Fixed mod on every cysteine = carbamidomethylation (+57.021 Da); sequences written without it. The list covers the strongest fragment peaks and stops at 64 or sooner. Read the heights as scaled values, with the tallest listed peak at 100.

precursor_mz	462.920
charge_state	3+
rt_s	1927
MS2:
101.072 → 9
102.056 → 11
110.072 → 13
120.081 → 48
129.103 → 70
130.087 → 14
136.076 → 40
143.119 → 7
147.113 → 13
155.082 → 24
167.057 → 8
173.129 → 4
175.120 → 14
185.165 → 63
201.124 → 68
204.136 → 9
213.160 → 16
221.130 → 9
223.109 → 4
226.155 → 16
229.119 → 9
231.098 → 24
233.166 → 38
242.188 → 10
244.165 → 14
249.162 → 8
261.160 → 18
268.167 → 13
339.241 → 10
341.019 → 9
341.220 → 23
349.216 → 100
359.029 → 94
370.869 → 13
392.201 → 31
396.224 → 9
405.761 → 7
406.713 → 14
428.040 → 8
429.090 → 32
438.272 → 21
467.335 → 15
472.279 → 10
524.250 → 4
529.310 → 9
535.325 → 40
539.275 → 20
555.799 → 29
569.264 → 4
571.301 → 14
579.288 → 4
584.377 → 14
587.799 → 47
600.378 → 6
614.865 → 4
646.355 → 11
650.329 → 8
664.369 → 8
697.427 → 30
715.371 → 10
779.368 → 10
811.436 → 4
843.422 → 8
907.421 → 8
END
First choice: LVPGLQEAEM[+15.9949]RK
Confidence: 99%
Modifications: oxidation on M10
From protein: Polycomb group RING finger protein 3 (PCGF3, Q3KNV8)
Protein's organism: Homo sapiens
Measured neutral mass: 1385.738 Da
Residues whose order the peaks leave open: L1-V2, G4-L5, E9-R11
Peak identities:
147.11	y1
579.29	y4
650.33	y5
779.37	y6
907.42	y7
539.28	y9^2
587.80	y10^2
392.20	y10^3
213.16	b2
129.10	y1-H2O
130.09	y1-NH3
715.37	y6-CH4SO
555.80	y10-CH4SO^2
185.17	a2
101.07	immonium Q
102.06	immonium E

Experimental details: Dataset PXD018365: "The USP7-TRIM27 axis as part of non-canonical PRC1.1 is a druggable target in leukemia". Species: Homo sapiens. Sample conditions: strain: K562; genotype: expressing GFP-RING1B; treatment: vehicle (DMSO); extract: GFP-Trap pull-down. Protein digestion was performed with trypsin. Which instrument and fragmentation? Q Exactive and HCD.